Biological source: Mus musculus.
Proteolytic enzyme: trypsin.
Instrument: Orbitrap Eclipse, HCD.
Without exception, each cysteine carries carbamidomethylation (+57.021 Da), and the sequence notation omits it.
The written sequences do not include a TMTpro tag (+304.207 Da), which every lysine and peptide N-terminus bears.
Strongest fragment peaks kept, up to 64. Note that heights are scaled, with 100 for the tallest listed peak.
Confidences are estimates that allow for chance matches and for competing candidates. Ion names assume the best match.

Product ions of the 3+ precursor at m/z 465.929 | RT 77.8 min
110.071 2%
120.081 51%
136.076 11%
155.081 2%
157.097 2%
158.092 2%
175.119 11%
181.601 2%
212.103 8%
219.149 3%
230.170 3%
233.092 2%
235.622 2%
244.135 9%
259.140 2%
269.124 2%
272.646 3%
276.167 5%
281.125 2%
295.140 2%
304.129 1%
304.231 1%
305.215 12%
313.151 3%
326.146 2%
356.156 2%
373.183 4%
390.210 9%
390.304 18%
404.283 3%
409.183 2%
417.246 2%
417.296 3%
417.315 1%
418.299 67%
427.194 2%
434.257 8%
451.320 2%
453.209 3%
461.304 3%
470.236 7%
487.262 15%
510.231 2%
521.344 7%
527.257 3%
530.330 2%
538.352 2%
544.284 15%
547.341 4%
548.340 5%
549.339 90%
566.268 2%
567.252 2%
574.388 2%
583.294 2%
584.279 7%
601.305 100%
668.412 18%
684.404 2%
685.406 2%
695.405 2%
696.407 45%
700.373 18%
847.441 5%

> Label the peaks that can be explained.
175.119: y1, 276.167: y2, 390.210: y3, 487.262: y4, 244.135: y4++, 544.284: y5, 272.646: y5++, 601.305: y6, 700.373: y7, 847.441: y8, 418.299: b1, 549.339: b2, 696.407: b3, 158.092: y1-NH3, 259.140: y2-NH3, 373.183: y3-NH3, 470.236: y4-NH3, 235.622: y4-NH3++, 527.257: y5-NH3, 583.294: y6-H2O, 584.279: y6-NH3, 390.304: a1, 521.344: a2, 668.412: a3, 155.081: internal GP, 157.097: internal VG, 212.103: internal PN, 269.124: internal GPN, 295.140: internal PNT-H2O, 313.151: internal PNT, 326.146: internal GGPN, 120.081: immonium F, 305.215: tag ion

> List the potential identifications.
IMFVGGPNTR
Est. probability: 0.99

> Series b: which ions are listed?
b1, b2 and b3.

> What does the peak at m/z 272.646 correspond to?
m/z: 272.646 | Ion: y5++ | Description: the last 5 residues (GPNTR), charge 2+